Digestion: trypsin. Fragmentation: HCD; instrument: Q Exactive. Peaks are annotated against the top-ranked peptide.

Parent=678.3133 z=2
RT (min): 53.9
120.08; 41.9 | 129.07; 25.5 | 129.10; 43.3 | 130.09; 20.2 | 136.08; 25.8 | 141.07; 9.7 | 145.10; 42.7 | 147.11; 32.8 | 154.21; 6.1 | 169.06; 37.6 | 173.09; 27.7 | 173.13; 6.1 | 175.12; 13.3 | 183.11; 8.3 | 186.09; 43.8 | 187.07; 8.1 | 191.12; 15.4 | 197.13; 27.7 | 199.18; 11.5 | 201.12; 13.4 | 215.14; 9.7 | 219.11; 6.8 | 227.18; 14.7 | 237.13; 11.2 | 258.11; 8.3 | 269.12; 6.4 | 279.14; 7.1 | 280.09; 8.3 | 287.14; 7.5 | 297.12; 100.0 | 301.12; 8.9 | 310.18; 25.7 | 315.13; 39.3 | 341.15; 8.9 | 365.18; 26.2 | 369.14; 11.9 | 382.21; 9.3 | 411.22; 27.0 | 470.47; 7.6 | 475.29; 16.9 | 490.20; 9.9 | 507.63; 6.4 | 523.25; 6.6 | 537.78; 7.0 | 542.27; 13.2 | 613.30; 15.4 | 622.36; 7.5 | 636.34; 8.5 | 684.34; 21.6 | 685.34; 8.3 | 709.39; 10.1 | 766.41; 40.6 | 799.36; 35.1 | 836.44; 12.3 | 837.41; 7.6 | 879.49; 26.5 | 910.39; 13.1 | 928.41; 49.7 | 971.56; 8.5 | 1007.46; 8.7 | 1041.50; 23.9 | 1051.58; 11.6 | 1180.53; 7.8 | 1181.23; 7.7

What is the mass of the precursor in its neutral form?
Subtract 1.00728 from the m/z and multiply the result by 2: 1354.612 Da.

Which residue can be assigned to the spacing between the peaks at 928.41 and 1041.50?
The spacing of 113.09 matches leucine or isoleucine (L/I), whose residue mass is 113.08.

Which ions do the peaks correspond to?
| m/z | ion |
|---|---|
| 147.11 | y1 +K |
| 310.18 | y2 +Y |
| 411.22 | y3 +T |
| 542.27 | y4 +M |
| 613.30 | y5 +A |
| 684.34 | y6 +A |
| 799.36 | y7 +D |
| 928.41 | y8 +E |
| 1041.50 | y9 +I |
| 187.07 | b2 +EG |
| 315.13 | b3 +Q |
| 129.10 | y1-H2O |
| 130.09 | y1-NH3 |
| 910.39 | y8-H2O |
| 169.06 | b2-H2O |
| 297.12 | b3-H2O |
| 287.14 | a3 |
| 186.09 | int GQ |
| 258.11 | int DAA |
| 136.08 | Y immonium |

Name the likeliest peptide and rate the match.
  EGQIEDAAMTYK, probability 0.99

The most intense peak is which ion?
The ion b3-H2O gives the peak at m/z 297.12; it corresponds to the first 3 residues (EGQ), charge 1+ after loss of water.